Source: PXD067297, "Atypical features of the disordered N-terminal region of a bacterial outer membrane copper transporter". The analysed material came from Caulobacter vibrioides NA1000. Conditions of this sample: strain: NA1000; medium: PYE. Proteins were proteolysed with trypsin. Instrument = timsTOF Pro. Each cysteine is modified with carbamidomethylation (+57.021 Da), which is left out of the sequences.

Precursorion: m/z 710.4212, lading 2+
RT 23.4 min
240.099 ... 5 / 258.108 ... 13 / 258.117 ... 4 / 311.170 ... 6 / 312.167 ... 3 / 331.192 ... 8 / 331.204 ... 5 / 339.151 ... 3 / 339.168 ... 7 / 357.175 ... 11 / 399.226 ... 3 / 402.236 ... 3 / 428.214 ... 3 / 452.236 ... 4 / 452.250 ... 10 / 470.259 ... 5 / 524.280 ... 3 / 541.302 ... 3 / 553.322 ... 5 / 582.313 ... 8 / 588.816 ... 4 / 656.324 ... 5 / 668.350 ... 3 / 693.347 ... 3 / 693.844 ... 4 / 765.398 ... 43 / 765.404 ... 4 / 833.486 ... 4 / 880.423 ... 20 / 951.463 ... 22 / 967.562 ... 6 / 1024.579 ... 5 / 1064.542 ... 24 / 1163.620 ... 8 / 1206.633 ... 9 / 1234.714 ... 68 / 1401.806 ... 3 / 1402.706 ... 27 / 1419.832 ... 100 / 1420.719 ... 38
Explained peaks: 402.236 = y4 | 967.562 = y9 | 1024.579 = y10 | 1234.714 = y12 | 1419.832 = precursor
Likeliest peptide: GKPLGPIQQVAPSK
Estimated probability: 90%
Runners-up: none
Formula: C64H110N18O18 | Calculated monoisotopic mass: 1418.8245 Da | Intensity explained: 36% | Bonds covered: 4 of 13 | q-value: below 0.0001 | Protein match: DNA topoisomerase 4 subunit B (parE, O54479) | Organism: Caulobacter vibrioides | Observed mass: 1418.828 Da | Residues whose order the peaks leave open: G1-K2, P3-L4, P6-V10, A11-K14
Probable co-eluting peptide: EQVLADPDQLHR, 2+, precursor 710.86. Ions: 258.108 = b2 | 357.175 = b3 | 470.259 = b4 | 541.302 = b5 | 553.322 = y4 | 656.324 = b6 | 668.350 = y5 | 765.398 = y6 | 880.423 = y7 | 951.463 = y8 | 1064.542 = y9 | 1163.620 = y10